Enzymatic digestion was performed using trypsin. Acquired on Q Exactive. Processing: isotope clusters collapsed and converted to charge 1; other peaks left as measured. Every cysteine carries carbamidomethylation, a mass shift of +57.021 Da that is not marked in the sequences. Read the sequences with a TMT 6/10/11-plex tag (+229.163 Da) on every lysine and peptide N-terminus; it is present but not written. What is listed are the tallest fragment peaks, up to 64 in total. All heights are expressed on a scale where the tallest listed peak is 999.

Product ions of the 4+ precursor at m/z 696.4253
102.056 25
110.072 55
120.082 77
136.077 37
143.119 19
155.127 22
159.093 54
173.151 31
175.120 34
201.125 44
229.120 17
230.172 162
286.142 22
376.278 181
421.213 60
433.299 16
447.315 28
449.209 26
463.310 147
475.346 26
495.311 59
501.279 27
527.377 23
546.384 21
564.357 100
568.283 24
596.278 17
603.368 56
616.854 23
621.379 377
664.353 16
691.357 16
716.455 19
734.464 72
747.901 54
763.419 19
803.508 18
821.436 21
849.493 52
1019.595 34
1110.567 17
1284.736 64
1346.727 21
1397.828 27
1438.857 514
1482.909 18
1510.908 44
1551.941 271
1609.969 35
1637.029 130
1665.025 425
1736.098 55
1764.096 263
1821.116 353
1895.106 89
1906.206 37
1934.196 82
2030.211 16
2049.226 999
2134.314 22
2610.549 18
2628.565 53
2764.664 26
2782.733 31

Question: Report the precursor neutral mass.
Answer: With 1.00728 as the proton mass, (m/z − 1.00728) × 4 = 2781.672 Da.

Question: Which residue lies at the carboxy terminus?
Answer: Lysine [K].

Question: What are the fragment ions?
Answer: {"376.278": "y1", "463.310": "y2", "564.357": "y3", "621.379": "y4", "734.464": "y5", "849.493": "y6", "1019.595": "y8", "803.508": "b3", "1438.857": "b6", "1551.941": "b7", "1665.025": "b8", "1764.096": "b9", "1821.116": "b10", "1934.196": "b11", "2049.226": "b12", "603.368": "y4-H2O", "716.455": "y5-H2O", "1637.029": "a8", "1736.098": "a9", "1906.206": "a11", "201.125": "int DL-CO", "229.120": "int DL", "286.142": "int GLD", "102.056": "E immonium", "136.077": "Y immonium", "230.172": "whole tag"}

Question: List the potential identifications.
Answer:
1) SKEYKDLLVGLDIGTSK (firm)

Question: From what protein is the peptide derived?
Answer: Cell division protein FtsA (ftsA, Q0K6M8), residues 2 to 18.